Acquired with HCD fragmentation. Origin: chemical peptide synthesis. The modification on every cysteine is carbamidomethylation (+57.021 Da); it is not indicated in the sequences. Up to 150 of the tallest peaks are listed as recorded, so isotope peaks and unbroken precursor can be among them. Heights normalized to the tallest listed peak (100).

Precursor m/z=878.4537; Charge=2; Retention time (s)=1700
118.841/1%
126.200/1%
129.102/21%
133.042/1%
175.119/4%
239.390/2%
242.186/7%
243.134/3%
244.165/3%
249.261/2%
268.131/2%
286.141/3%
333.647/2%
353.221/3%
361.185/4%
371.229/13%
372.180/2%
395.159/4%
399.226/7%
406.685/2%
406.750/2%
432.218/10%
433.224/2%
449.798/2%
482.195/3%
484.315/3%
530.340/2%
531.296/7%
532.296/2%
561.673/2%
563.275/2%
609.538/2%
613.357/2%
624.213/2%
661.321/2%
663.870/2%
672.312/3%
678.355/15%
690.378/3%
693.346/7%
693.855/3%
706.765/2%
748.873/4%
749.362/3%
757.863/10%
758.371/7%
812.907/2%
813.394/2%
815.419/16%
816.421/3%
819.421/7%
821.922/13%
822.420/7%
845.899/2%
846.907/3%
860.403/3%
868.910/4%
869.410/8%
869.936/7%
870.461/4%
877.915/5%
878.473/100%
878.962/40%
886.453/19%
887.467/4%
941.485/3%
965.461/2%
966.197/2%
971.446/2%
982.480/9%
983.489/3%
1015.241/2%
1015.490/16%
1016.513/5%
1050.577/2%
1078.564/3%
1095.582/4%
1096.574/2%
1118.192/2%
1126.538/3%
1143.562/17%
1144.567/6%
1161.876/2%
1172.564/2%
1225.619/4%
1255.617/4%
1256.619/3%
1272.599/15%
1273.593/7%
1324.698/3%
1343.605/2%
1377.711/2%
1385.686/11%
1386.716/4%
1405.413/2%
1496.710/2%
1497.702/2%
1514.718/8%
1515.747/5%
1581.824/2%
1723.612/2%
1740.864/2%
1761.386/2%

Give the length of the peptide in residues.
Peptide length = 15 residues.

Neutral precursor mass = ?
Take the m/z, subtract 1.00728, multiply what remains by 2, and you get 1754.893 Da.

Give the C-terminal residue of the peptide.
That is arginine (R).

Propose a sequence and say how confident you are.
LKELEQEAHFVAGER
Certainty: 0.99
Alternative assignments: none in contention

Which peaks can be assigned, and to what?
y1 = 175.119, b2 = 242.186, int(EL) = 243.134, b3-H2O = 353.221, y3 = 361.185, b3 = 371.229, int(ELE) = 372.180, y4 = 432.218, y4 isotope = 433.224, b4 = 484.315, y5 = 531.296, y5 isotope = 532.296, y10-H2O++ = 563.275, b5 = 613.357, y6-NH3 = 661.321, y6 = 678.355, y12++ = 693.346, y13-H2O++ = 748.873, y13-NH3++ = 749.362, y13++ = 757.863, y13++ isotope = 758.371, y14-H2O++ = 812.907, y14-NH3++ = 813.394, y7 = 815.419, y7 isotope = 816.421, y14++ = 821.922, y14++ isotope = 822.420, y8-NH3 = 869.410, parent-NH3++ = 869.936, b7 = 870.461, y8 = 886.453, b8 = 941.485, y9 = 1015.490, b9 = 1078.564, y10-NH3 = 1126.538, y10 = 1143.562, y10 isotope = 1144.567, b10 = 1225.619, y11 = 1272.599, y11 isotope = 1273.593, b11 = 1324.698, b12-H2O = 1377.711, y12 = 1385.686, y13-H2O = 1496.710, y13-NH3 = 1497.702, y13 = 1514.718, b14 = 1581.824

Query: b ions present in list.
b2, b3, b4, b5, b7, b8, b9, b10, b11 and b14.